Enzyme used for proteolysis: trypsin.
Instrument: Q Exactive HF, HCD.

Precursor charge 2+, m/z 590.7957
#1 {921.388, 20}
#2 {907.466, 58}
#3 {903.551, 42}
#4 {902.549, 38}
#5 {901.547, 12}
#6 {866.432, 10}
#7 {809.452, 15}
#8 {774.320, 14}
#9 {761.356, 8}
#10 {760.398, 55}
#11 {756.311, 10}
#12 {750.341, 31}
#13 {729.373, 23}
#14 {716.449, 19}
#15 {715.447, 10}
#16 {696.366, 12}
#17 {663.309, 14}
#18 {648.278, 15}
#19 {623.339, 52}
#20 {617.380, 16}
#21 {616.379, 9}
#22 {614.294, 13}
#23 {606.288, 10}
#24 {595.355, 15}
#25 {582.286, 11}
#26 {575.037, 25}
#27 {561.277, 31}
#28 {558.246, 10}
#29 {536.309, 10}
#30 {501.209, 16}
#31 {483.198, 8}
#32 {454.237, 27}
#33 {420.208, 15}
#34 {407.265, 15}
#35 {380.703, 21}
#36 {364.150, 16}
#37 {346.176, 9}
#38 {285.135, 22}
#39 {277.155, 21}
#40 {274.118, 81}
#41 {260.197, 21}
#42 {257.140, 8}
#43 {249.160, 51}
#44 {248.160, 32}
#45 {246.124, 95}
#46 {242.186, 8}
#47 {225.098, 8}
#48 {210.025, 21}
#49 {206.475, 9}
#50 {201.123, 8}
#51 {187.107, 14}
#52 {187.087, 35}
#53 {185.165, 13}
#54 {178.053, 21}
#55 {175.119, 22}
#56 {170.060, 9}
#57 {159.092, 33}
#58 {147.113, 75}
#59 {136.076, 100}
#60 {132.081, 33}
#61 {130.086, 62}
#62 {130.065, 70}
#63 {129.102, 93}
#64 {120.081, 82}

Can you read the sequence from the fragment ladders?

A precursor at m/z 590.7957 with charge 2+ means a neutral mass of 1179.577 Da.

Beginning at water plus a proton (19.018), read the y ions from the C-terminus:
y1 147.113: +128.095 = K
y2 260.197: +113.084 = L/I
y3 407.265: +147.068 = F
y4 536.309: +129.044 = E
y5 623.339: +87.030 = S
y6 760.398: +137.059 = H
y7 907.466: +147.068 = F
The gap from the last y ion to the whole peptide (MH+) is 273.12, which corresponds to maybe C(+57.02) + L/I, or S + W; order not shown

Start at 1.007 (a proton) and follow the b series from the N-terminus:
b2 274.118: +273.111 = maybe C(+57.02) + L/I, or S + W; order not shown
b4 558.246: +284.128 = maybe F + H; order not shown
b6 774.320: +216.074 = maybe D + T, or E + S; order not shown
b7 921.388: +147.068 = F
From the final b ion to the full peptide (MH+, water subtracted): 241.19 = maybe K + L/I; order not shown

These steps get as far as [273.111]FHSEFLK, leaving the gaps open. L stands for leucine or isoleucine, which have the same mass.

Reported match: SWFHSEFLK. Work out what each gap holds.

- SW: calculated 273.111, observed 273.111
The whole peptide comes to 1179.571 Da, against 1179.577 measured.

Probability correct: 0.99
Matched peaks: {"a2": 246.124, "y1-H2O": 129.102, "immonium F": 120.081, "b2": 274.118, "y1": 147.113, "y1-NH3": 130.086, "y7": 907.466, "y6": 760.398, "y5": 623.339, "immonium W": 159.092, "y7++": 454.237, "internal FH": 285.135, "y2": 260.197, "y6++": 380.703, "b7": 921.388, "internal SEF": 364.150, "internal FHSE": 501.209, "y3": 407.265, "b6": 774.320, "y4": 536.309, "b6-H2O": 756.311, "b4": 558.246, "internal FH-CO": 257.140, "internal HS": 225.098, "y2-H2O": 242.186}